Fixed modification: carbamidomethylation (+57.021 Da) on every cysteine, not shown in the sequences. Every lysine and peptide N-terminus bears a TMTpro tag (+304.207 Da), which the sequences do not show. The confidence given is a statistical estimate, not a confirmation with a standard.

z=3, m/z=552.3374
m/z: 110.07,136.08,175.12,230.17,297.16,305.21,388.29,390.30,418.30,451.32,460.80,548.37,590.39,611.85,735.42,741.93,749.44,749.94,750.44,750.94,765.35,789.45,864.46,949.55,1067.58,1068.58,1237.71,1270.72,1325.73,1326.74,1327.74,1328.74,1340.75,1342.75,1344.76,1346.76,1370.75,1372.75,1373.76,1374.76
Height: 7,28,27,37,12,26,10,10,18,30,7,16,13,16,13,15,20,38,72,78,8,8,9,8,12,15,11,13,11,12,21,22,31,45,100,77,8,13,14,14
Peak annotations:
| m/z | ion |
|---|---|
| 305.21 | whole tag |
| 390.30 | a1 |
| 418.30 | b1 |
| 451.32 | y1 |
| 460.80 | y5(2+) |
| 590.39 | y2-NH3 |
| 735.42 | b4 |
| 864.46 | b5 |
| 1237.71 | y8 |
Interpretation: ISTEEAIRK
Conf.: very likely
Mods: only the fixed ones | Elemental formula: C60[13C]14H129N15[15N]4O22 | Calculated monoisotopic mass: 1653.9911 Da | Precursor error: -0.4 ppm | Protein match: Desmoplakin (DSP, P15924) | Residues: 2745-2753 | Measured neutral mass: 1653.990 Da

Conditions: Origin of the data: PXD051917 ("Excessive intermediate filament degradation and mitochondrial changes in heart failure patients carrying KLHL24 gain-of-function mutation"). Organism(s): Homo sapiens. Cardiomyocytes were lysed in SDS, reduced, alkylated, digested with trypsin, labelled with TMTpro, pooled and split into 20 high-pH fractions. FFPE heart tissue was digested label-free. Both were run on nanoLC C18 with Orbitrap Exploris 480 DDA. Proteolytic enzyme: trypsin. Instrument = Orbitrap Exploris 480; fragmentation = HCD.